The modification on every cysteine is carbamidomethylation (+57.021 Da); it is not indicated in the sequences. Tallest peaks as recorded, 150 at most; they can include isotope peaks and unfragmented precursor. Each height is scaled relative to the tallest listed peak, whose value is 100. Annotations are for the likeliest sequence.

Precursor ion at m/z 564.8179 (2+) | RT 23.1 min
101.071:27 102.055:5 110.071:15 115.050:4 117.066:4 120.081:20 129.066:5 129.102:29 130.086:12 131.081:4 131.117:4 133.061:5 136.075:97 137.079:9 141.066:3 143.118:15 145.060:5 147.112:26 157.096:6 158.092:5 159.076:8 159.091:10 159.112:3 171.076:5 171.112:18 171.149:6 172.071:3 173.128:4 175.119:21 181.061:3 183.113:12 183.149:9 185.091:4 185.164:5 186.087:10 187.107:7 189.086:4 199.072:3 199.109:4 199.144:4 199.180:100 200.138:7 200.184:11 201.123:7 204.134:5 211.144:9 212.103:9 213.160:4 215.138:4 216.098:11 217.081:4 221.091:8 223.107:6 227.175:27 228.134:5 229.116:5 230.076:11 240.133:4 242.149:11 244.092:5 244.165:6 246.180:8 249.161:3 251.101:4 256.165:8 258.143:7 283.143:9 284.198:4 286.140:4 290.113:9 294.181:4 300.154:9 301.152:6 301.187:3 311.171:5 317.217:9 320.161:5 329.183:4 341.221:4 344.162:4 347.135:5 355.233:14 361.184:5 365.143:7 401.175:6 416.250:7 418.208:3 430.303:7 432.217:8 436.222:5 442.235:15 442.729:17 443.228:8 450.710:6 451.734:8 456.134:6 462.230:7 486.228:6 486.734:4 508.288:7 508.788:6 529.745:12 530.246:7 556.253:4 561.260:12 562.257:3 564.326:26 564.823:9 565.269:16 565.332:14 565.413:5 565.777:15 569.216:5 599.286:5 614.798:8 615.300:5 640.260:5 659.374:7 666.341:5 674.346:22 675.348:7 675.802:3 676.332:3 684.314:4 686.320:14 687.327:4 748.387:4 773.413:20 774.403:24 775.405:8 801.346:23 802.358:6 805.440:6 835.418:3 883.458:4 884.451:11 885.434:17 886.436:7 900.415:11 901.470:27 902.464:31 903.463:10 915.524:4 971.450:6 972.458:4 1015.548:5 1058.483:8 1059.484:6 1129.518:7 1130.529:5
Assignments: 147.112 -> y1, 246.180 -> y2, 317.217 -> y3, 430.303 -> y4, 659.374 -> y6, 774.403 -> y7, 902.464 -> y8, 451.734 -> y8²⁺, 1015.548 -> y9, 227.175 -> b2, 355.233 -> b3, 883.458 -> b8, 129.102 -> y1-H2O, 130.086 -> y1-NH3, 884.451 -> y8-H2O, 885.434 -> y8-NH3, 442.729 -> y8-H2O²⁺, 199.180 -> a2, 284.198 -> int(LAV), 300.154 -> int(DLA), 101.071 -> Q immonium, 200.184 -> a2 iso1, 443.228 -> y8-H2O²⁺ iso1, 775.405 -> y7 iso1, 886.436 -> y8-NH3 iso1, 903.463 -> y8 iso1
ID: LLQDNDLAVK (confidence 99%)
Modifications: none
Calculated mass: 1127.6186 Da
Precursor mass error: +2.3 ppm
Matched intensity: 30%
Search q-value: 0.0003
Neutral mass: 1127.621 Da
Stretches of unproven order: N5-D6
Likely co-fragmented peptide: GSYGVVASAVDSHTGER/3 at m/z 564.60, with 145.060 -> b2, 175.119 -> y1, 361.184 -> y3, 462.230 -> y4, 686.320 -> y6, 801.346 -> y7, 900.415 -> y8, 971.450 -> y9, 1058.483 -> y10

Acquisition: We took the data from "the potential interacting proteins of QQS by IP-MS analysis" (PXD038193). Species sampled: Arabidopsis thaliana. Recorded for this sample: material: anthers; time: flower stage 12-15; genotype: QQS overexpression (35S:QQS-GFP); extract: anti-GFP immunoprecipitation. The peptides result from digestion with trypsin. For these measurements the instrument was LTQ and fragmentation was done by HCD.